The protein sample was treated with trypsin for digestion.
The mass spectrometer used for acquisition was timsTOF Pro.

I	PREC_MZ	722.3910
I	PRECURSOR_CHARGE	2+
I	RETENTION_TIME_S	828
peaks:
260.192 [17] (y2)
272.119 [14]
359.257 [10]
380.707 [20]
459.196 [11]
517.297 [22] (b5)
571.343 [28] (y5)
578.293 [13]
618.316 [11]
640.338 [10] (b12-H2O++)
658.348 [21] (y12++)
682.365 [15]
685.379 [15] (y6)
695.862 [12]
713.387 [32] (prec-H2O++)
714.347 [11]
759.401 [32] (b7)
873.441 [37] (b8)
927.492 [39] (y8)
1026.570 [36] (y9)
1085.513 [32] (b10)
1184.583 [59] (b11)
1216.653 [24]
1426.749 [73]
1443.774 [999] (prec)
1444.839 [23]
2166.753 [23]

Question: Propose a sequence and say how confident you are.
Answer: KTSTVQNNPDVLK
Posterior probability: 0.99

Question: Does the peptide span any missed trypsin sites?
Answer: The count is 1, after K1.

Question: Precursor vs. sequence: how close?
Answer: Using the theoretical m/z of 722.3937, one obtains an error of -3.8 ppm.

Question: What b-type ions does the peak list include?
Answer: b5, b7, b8, b10 and b11.

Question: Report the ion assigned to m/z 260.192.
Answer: That's y2 at m/z 260.192, in other words the last 2 residues (LK), charge 1+.